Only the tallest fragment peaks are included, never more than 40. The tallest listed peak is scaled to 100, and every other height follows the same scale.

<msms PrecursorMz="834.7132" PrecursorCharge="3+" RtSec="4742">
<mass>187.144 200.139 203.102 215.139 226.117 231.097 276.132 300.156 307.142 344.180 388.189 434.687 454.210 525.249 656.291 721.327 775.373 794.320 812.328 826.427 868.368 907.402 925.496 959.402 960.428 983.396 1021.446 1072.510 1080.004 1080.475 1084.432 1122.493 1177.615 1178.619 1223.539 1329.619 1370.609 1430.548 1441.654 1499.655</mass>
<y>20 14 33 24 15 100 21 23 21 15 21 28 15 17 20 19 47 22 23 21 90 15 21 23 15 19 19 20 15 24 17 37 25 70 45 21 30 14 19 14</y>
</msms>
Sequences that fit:
- TELPQKEVFSGSDTDPDMAFC(cam)K - 90%
Elemental formula: C107H164N26O39S2
Theoretical neutral mass: 2501.1090 Da
Precursor mass error: +3.5 ppm
Share of listed intensity explained: 42%
Bonds covered: 12 of 21
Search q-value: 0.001
Interpreted peaks: a(2) 203.102, internal PQ 226.117, b(2) 231.097, y(2) 307.142, b(3) 344.180, y(7)^2 434.687, y(3) 454.210, y(4) 525.249, y(5) 656.291, b(7) 826.427, y(7) 868.368, b(8) 925.496, y(8) 983.396, y(9) 1084.432, y(13) 1430.548
Probable second peptide in the scan: VAEFTTNLMEEEEK [z=2] - b(3) 300.156, y(6) 794.320, y(7) 907.402, y(8) 1021.446, y(9) 1122.493, y(10) 1223.539, y(11) 1370.609, y(12) 1499.655

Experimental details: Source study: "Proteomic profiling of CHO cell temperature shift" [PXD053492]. Organism: Cricetulus griseus. Cells were lysed in RIPA buffer with sonication, then digested with trypsin by semi-automated SP3. Peptides were separated by nano C18 reversed-phase LC with a 150 min gradient and analysed by Orbitrap DDA (top 20 HCD) in positive mode. Recorded for this sample: strain: CHO-K1 (monoclonal antibody producing); material: cells; medium: SFM-II; treatment: 37 °C (no shift). Digestion protease: trypsin. Instrument: Orbitrap Eclipse; fragmentation: HCD.